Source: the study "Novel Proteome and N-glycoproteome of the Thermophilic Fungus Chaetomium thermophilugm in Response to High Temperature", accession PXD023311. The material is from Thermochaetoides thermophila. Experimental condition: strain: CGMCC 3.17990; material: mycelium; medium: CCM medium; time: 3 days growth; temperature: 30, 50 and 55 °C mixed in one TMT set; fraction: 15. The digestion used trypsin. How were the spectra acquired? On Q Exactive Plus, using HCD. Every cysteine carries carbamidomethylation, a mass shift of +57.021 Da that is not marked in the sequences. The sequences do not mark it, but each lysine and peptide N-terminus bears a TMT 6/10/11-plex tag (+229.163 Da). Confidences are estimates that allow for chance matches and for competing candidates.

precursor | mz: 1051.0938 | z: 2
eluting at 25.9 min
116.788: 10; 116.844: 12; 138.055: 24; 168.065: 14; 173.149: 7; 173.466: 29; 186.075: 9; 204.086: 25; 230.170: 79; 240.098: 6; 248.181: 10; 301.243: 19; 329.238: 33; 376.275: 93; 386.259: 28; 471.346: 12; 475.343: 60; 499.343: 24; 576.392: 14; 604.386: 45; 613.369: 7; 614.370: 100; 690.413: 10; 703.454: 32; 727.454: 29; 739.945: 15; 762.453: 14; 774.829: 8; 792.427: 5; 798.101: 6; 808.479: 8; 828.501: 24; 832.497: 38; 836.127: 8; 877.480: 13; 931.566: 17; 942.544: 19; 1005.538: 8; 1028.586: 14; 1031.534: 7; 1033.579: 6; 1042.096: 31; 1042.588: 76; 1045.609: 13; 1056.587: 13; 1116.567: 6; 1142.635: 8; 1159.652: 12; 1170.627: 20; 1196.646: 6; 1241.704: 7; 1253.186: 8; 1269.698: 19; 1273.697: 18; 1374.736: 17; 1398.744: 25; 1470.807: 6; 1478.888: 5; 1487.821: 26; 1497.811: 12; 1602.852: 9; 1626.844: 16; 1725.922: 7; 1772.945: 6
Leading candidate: VGIDLTNNNVEVEVK [very high, 99%]
Modified residues: only the fixed ones | Chemical formula: C86[13C]8H159N21[15N]2O30 | Calculated monoisotopic mass: 2100.1832 Da | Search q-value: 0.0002 | Species: Chaetomium thermophilum | Neutral mass: 2100.173 Da
Peak labels: 376.275 [y1]; 475.343 [y2]; 604.386 [y3]; 703.454 [y4]; 832.497 [y5]; 931.566 [y6]; 1045.609 [y7]; 1159.652 [y8]; 1273.697 [y9]; 1374.736 [y10]; 1487.821 [y11]; 1602.852 [y12]; 1772.945 [y14]; 329.238 [b1]; 386.259 [b2]; 499.343 [b3]; 614.370 [b4]; 727.454 [b5]; 828.501 [b6]; 942.544 [b7]; 1056.587 [b8]; 1170.627 [b9]; 1269.698 [b10]; 1398.744 [b11]; 1497.811 [b12]; 1626.844 [b13]; 1725.922 [b14]; 1028.586 [y7-NH3]; 1470.807 [y11-NH3]; 301.243 [a1]; 471.346 [a3]; 1142.635 [a9]; 1241.704 [a10]; 1042.096 [prec-H2O++]; 1042.588 [prec-NH3++]; 230.170 [cleaved tag]